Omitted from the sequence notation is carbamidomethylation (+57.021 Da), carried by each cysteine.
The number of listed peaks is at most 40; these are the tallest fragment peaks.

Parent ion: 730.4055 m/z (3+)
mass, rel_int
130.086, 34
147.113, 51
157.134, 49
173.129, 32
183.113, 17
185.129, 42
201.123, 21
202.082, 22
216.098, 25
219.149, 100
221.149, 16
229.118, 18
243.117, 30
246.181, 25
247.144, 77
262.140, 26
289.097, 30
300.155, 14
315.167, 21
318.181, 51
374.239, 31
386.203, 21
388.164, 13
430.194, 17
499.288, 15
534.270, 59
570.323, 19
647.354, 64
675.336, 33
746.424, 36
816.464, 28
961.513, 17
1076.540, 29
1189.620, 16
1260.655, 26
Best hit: VFALASNLIAIDSQVLCGAVK, firm, 99%
Mods: only the fixed ones
Chemical formula: C98H165N25O29S
Calculated mass: 2188.1926 Da
Precursor error: +1.0 ppm
Cleavages seen: 13 of 20
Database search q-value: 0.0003
Protein's organism: Equus caballus
Neutral mass: 2188.195 Da
Ions assigned:
130.09: y1-NH3
147.11: y1
157.13: internal AL-CO
185.13: internal AL
201.12: internal ID-CO
202.08: internal SN
216.10: internal SQ
219.15: a2
229.12: internal ID
246.18: y2
247.14: b2
289.10: internal CGA
300.16: internal AID
315.17: internal SNL
318.18: b3
374.24: y4
386.20: internal LASN
388.16: internal CGAV
430.19: internal DSQV
534.27: y5
647.35: y6
746.42: y7
816.46: b8
961.51: y9
1076.54: y10
1189.62: y11
1260.66: y12

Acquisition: Source species: Equus caballus. Recorded for this sample: material: synovial fluid; health: healthy; collection: post mortem, abattoir; extract: ProteoMiner low-abundance protein enrichment, on-bead tryptic digest. Protein cleavage by trypsin. Measurements were performed with Q Exactive as the instrument.